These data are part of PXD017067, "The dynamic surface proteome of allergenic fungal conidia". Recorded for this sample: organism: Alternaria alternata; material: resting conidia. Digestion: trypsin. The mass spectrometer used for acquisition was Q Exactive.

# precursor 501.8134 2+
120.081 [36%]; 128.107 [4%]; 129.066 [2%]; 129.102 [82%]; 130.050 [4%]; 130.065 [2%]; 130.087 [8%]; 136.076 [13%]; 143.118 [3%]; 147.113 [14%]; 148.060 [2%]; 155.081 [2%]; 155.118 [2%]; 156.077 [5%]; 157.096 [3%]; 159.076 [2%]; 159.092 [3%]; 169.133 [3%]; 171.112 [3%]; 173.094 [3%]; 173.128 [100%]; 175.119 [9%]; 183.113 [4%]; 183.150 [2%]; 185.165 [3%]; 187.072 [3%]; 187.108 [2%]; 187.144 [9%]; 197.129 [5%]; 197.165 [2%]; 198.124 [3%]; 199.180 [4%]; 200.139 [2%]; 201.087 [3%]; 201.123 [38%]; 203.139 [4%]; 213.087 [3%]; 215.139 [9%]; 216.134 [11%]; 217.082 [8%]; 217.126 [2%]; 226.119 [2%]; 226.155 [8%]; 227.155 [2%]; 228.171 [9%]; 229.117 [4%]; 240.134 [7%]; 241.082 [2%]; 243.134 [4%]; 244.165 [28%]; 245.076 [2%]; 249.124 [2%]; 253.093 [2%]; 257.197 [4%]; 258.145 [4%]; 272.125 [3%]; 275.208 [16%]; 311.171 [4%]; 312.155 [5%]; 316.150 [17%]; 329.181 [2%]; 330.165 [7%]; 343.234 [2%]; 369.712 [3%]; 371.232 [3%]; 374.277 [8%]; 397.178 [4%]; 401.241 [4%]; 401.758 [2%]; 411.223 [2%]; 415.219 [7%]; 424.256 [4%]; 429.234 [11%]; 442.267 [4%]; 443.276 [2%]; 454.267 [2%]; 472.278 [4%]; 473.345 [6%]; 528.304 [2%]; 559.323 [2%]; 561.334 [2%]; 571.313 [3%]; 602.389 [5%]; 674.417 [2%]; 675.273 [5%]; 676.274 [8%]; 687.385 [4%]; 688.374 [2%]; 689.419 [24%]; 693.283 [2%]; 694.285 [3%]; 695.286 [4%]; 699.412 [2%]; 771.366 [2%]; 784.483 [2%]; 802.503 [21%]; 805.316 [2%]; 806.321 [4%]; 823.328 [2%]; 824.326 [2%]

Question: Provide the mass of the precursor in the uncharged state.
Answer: Mass (neutral) 1001.612 Da, computed as (m/z − 1.00728) × 2.

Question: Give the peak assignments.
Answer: 147.113 y1, 275.208 y2, 374.277 y3, 473.345 y4, 602.389 y5, 689.419 y6, 802.503 y7, 401.758 y7(2+), 201.123 b2, 401.241 b4, 129.102 y1-H2O, 130.087 y1-NH3, 257.197 y2-H2O, 183.113 b2-H2O, 173.128 a2, 312.155 int. LSE-H2O, 316.150 int. SEV, 330.165 int. LSE, 415.219 int. SEVV, 429.234 int. LSEV

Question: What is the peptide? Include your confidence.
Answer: SLLSEVVKK
Assignment confidence: almost certain
Other possibilities: nothing close